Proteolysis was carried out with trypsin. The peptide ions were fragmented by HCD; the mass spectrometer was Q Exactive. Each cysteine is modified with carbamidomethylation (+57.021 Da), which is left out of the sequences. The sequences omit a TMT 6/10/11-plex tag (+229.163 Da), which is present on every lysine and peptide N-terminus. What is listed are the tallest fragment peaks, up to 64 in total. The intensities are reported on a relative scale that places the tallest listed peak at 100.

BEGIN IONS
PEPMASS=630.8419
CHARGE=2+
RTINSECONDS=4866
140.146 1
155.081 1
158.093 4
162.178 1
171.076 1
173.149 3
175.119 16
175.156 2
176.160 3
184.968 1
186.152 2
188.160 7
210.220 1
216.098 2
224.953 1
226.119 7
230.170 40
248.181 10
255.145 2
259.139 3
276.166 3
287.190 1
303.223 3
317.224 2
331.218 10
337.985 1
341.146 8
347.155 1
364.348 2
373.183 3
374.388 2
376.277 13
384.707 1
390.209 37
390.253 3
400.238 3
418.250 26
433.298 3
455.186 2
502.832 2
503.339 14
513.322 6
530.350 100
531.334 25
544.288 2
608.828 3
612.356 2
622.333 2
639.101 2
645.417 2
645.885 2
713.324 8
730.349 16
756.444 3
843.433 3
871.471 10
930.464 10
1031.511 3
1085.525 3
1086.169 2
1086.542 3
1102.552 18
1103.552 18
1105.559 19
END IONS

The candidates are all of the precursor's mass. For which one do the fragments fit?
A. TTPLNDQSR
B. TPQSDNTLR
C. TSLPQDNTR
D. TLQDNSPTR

Select C (TSLPQDNTR). b and y ions matched: 7 for A, 4 for B, 11 for C and 5 for D.

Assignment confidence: 0.99
Peak annotations: 158.093 [y1-NH3+]; 175.119 [y1+]; 216.098 [int NT]; 226.119 [int PQ]; 230.170 [intact tag]; 259.139 [y2-NH3+]; 276.166 [y2+]; 303.223 [a1+]; 331.218 [b1+]; 341.146 [int PQD]; 373.183 [y3-NH3+]; 390.209 [y3+]; 390.253 [a2+]; 400.238 [b2-H2O+]; 418.250 [b2+]; 455.186 [int PQDN]; 503.339 [a3+]; 513.322 [b3-H2O+]; 531.334 [b3+]; 622.333 [prec-NH3++]; 713.324 [y6-NH3+]; 730.349 [y6+]; 756.444 [b5+]; 843.433 [y7+]; 871.471 [b6+]; 930.464 [y8+]